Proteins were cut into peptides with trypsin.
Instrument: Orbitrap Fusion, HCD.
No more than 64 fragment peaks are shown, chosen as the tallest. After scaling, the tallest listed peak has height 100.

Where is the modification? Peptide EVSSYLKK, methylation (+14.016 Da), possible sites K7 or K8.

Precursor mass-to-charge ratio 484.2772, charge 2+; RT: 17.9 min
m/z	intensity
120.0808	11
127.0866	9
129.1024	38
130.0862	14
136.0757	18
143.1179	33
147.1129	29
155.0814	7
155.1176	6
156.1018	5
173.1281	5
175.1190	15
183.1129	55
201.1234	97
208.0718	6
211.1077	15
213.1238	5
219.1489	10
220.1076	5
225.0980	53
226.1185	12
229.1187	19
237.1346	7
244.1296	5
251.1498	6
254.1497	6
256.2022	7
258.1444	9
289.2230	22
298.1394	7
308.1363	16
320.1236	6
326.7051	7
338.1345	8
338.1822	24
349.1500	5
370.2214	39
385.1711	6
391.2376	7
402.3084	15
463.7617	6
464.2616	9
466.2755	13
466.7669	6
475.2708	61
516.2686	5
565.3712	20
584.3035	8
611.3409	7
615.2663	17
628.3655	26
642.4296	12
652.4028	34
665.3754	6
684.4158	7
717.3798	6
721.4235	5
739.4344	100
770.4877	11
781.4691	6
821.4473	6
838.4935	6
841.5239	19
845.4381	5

When tested against y1+ at 147.1129 and b7+ at 821.4473, the placement at K7 holds and the placement at K8 does not. The site is K7, and the peptide is written EVSSYLK[Methyl]K.

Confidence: 0.90
Fragment ions: [(129.1024, "y1-H2O+"), (130.0862, "y1-NH3+"), (136.0757, "Imm-Y"), (147.1129, "y1+"), (201.1234, "a2+"), (211.1077, "b2-H2O+"), (229.1187, "b2+"), (256.2022, "int. LK[Methyl]"), (289.2230, "y2+"), (298.1394, "b3-H2O+"), (320.1236, "int. SSY-H2O"), (326.7051, "y5++"), (338.1345, "int. SSY"), (370.2214, "y6++"), (385.1711, "b4-H2O+"), (402.3084, "y3+"), (475.2708, "precursor-H2O++"), (565.3712, "y4+"), (652.4028, "y5+"), (721.4235, "y6-H2O+"), (739.4344, "y6+"), (821.4473, "b7+")]